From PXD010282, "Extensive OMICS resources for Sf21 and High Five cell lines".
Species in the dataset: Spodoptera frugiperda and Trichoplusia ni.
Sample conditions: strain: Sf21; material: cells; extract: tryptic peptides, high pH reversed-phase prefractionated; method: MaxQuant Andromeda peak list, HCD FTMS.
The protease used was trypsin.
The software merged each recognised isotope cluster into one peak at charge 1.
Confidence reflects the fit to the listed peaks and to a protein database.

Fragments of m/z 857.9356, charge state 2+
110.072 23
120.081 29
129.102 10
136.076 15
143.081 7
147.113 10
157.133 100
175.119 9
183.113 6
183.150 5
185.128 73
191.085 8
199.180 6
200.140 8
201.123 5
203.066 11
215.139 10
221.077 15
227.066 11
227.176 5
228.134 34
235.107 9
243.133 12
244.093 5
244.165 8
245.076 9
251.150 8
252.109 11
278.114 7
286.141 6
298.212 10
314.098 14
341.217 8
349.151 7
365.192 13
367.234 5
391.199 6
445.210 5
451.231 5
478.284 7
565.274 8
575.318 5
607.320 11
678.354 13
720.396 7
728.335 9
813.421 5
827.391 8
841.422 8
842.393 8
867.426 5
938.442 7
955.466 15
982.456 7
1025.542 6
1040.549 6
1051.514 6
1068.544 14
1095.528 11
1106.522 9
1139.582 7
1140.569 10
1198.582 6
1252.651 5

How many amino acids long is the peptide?
Number of residues: 15.

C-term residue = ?
Serine, i.e. S.

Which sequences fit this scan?
AILNYAELHNLLEDS [0.99]

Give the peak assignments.
imm H	110.072
imm Y	136.076
a2	157.133
b2	185.128
y2-H2O	203.066
y2	221.077
b3	298.212
internal-ILN	341.217
internal-NYA	349.151
internal-LHN	365.192
internal-LNY	391.199
internal-AELH	451.231
b5	575.318
y14-H2O++	813.421
y7	827.391
b9	1025.542
y9-H2O	1051.514
b10	1139.582

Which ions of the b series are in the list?
b2, b3, b5, b9 and b10.

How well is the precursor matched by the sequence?
Theory gives m/z 857.9360; the error is then -0.4 ppm.